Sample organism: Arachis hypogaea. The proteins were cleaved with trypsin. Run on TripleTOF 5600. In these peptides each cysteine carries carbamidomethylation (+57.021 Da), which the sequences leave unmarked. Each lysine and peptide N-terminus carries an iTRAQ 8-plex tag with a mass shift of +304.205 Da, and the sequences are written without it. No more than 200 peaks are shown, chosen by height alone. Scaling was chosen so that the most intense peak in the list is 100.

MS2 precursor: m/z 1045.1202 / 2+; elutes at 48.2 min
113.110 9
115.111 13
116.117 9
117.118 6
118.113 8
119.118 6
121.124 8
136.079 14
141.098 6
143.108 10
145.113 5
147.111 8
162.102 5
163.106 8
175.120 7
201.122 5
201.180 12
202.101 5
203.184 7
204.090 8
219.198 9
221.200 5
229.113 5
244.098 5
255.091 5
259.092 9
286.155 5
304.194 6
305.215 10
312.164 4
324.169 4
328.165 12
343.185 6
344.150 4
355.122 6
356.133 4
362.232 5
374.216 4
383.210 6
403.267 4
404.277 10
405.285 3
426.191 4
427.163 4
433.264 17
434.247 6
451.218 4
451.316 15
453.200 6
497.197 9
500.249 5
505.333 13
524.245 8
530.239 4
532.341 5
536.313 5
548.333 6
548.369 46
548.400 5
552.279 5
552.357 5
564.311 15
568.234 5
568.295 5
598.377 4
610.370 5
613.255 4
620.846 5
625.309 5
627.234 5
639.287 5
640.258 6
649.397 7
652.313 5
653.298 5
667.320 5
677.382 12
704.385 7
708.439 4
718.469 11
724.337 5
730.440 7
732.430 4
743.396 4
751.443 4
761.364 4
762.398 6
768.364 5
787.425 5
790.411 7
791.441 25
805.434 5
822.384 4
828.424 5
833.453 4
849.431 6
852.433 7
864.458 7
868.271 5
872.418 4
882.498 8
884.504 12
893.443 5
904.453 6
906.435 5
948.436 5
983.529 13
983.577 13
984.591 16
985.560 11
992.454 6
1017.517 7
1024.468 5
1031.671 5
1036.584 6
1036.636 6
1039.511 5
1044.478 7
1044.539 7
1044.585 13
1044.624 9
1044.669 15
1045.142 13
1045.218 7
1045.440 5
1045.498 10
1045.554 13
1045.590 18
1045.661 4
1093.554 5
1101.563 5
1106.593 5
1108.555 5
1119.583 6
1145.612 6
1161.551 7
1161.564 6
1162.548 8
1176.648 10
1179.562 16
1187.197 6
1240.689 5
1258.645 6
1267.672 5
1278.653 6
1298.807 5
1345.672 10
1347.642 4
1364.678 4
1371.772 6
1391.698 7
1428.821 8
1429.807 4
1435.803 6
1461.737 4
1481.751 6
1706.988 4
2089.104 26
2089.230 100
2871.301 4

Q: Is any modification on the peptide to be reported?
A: Nope.

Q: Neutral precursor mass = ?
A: The neutral mass is 2088.226 Da, from (m/z − 1.00728) × 2.

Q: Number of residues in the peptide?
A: Number of residues: 14.

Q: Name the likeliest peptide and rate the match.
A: QMINPVASILGIPK
Conf.: 99%
Next best: n/a

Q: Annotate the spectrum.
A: 548.369 = y2 | 791.441 = b4 | 433.264 = b1 | 451.316 = y1 | 564.311 = b2 | 115.111 = tag reporter | 677.382 = b3 | 718.469 = y4 | 113.110 = tag reporter | 116.117 = tag reporter | 1428.821 = b11 | 118.113 = tag reporter | 649.397 = a3 | 1371.772 = b10 | 117.118 = tag reporter | 1145.612 = b8 | 119.118 = tag reporter | 1036.636 = precursor-NH3++ | 1031.671 = y7 | 536.313 = a2 | 1298.807 = y10 | 1240.689 = b9-H2O

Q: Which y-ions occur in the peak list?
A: y1, y2, y4, y7 and y10.

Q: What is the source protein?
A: phosphoserine phosphatase (Ahy_B10g105265, A0A444X7N1), residues 219 to 232; number of other genes with the same peptide: 1.